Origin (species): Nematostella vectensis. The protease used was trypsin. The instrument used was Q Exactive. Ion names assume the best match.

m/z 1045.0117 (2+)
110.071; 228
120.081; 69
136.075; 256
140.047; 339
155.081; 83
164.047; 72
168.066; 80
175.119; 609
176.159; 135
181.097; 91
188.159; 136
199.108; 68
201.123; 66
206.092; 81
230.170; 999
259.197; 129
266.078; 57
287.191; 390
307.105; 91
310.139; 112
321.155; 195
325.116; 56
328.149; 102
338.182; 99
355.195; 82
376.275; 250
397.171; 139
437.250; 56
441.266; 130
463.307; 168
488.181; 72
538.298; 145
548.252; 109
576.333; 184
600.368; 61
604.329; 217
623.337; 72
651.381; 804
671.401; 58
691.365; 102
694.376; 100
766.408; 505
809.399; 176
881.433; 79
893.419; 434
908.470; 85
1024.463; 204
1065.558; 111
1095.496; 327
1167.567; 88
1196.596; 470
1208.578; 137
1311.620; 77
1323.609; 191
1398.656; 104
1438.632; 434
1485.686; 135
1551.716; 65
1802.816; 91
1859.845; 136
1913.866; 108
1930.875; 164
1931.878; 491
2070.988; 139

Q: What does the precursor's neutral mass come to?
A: Result 2088.009 Da; calc: (m/z − 1.00728) × 2.

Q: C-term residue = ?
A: R = arginine.

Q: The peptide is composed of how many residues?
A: A total of 17 residues.

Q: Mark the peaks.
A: 175.119: y1 +R; 338.182: y2 +Y; 437.250: y3 +V; 538.298: y4 +T; 651.381: y5 +I; 766.408: y6 +D; 881.433: y7 +D; 1065.558: y9 +AI; 1196.596: y10 +M; 1311.620: y11 +D; 1398.656: y12 +S; 1485.686: y13 +S; 1802.816: y16 +PGY; 287.191: b1 +[+229.1629]-G; 441.266: b3 +PG; 604.329: b4 +Y; 691.365: b5 +S; 893.419: b7 +SD; 1024.463: b8 +M; 1095.496: b9 +A; 1208.578: b10 +I; 1323.609: b11 +D; 1438.632: b12 +D; 1551.716: b13 +I; 321.155: y2-NH3; 259.197: a1; 576.333: a4; 155.081: internal-PG; 201.123: internal-TV; 136.075: immonium Y; 230.170: tag ion

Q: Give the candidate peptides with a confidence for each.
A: [+229.1629]-GPGYSSDMAIDDITVYR, probability 0.99

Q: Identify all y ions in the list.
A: y1, y2, y3, y4, y5, y6, y7, y9, y10, y11, y12, y13 and y16.

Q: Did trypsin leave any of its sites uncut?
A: Missed cleavages: none.

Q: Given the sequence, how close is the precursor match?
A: +2.5 ppm, based on a calculated m/z of 1045.0091.

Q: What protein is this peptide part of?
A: MAM domain-containing protein (NEMVEDRAFT_v1g115889, A7SEZ9), residues 138 to 154.